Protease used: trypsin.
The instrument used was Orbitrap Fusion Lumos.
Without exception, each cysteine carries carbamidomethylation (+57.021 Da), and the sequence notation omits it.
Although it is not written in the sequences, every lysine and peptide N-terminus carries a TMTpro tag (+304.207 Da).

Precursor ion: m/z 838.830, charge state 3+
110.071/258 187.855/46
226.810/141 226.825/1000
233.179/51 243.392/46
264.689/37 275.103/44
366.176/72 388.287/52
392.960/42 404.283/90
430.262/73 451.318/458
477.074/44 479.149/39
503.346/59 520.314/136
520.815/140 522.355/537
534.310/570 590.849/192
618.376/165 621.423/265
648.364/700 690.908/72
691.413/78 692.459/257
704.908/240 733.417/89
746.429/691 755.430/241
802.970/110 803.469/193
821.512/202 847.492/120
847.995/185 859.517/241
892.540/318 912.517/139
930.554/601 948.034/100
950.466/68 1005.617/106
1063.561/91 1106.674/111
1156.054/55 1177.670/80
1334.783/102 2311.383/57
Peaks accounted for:
y1: 451.32
y2: 522.36
y3: 621.42
y4: 692.46
y6: 892.54
y7: 1005.62
y8: 1106.67
y10: 1334.78
b1: 404.28
b2: 503.35
b3: 618.38
b4: 746.43
b5: 859.52
b6: 930.55
b7(2+): 534.31
b8(2+): 590.85
b9(2+): 648.36
b10(2+): 704.91
b11(2+): 755.43
b13(2+): 847.49
b12-18(2+): 802.97
internal HID: 366.18
Imm-H: 110.07
b12-18(2+) isotope: 803.47
b13(2+) isotope: 848.00
Assignment: VVDQLAHIDLTLAQ[Deamidated]AVAK
Match probability: 99%
Other contenders: none
Calculated monoisotopic mass: 2513.4714 Da
Backbone bonds with an ion: 17 of 17
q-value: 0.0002
Observed mass: 2513.468 Da
Order taken from the database: none